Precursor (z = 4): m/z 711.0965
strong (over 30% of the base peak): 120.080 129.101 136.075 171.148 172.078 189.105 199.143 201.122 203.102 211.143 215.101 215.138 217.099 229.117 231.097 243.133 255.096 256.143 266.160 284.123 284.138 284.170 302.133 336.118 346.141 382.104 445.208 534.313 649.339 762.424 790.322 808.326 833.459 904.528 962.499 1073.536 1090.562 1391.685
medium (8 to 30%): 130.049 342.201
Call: TEYGDLEVCIEVVDSVQEAIDHIHK
Assignment confidence: probable
PTMs: none
Chemical formula: C123H193N31O44S
Theoretical neutral mass: 2840.3538 Da
Precursor mass error: +1.1 ppm
Intensity explained: 84%
Bond coverage: 10 of 24
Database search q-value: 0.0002
Source protein: Delta-1-pyrroline-5-carboxylate synthase (Aldh18a1, Q9Z110)
Position in protein: 666-690
Species: Mus musculus
Peak identities: 129.101 is y1-18 | 136.075 is imm. Y | 171.148 is int. VV-28 | 189.105 is int. CI-28 | 199.143 is int. VV | 201.122 is int. DL-28 | 203.102 is a2 | 215.101 is int. VD | 215.138 is int. LE-28 | 217.099 is int. CI | 229.117 is int. DL | 231.097 is b2 | 243.133 is int. LE | 266.160 is y2-18 | 284.123 is int. VDS-18 | 284.170 is y2 | 302.133 is int. VDS | 336.118 is int. YGD | 342.201 is int. LEV | 346.141 is int. CIE | 445.208 is int. LEVC | 534.313 is y4 | 649.339 is y5 | 762.424 is y6 | 790.322 is b7-18 | 808.326 is b7 | 833.459 is y7 | 962.499 is y8 | 1073.536 is y9-17 | 1090.562 is y9 | 1391.685 is y12

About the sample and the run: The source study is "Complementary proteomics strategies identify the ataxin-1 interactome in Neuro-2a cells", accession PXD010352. The sample originates from Mus musculus. Conditions of this sample: strain: Neuro-2a; material: cell lysate pulldown; genotype: GFP-ataxin-1[85Q] expression; treatment: arsenite; dose: 300 uM; time: 1 h arsenite after 24 h transfection; extract: GFP-trap pulldown. The digest was prepared with trypsin. The measurements were made on Q Exactive.